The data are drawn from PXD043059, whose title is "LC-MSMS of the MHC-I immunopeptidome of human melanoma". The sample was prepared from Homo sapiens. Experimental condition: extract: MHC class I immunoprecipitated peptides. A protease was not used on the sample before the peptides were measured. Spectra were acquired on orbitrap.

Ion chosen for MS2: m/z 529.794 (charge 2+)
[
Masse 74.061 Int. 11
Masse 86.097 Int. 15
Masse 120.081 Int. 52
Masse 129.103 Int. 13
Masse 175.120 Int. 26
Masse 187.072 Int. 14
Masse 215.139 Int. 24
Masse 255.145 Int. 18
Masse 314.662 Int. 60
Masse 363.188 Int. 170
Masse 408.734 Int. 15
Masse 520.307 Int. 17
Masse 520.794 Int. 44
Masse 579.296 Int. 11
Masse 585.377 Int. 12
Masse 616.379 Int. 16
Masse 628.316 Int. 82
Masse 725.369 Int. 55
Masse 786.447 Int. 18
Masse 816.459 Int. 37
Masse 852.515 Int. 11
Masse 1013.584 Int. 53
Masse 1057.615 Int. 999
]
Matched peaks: y1 +R 175.120, y5 616.379, y7 +AE 816.459, y7^2 408.734, a2 215.139, p-H2O^2 520.794, immonium L/I 86.097
Hits:
1. EIAELKAER (90%)
Modified residues: none
Matched intensity: 10%
Bond coverage: 3 of 8
Stretches of unproven order: E1-I2, A3-E4, L5-E8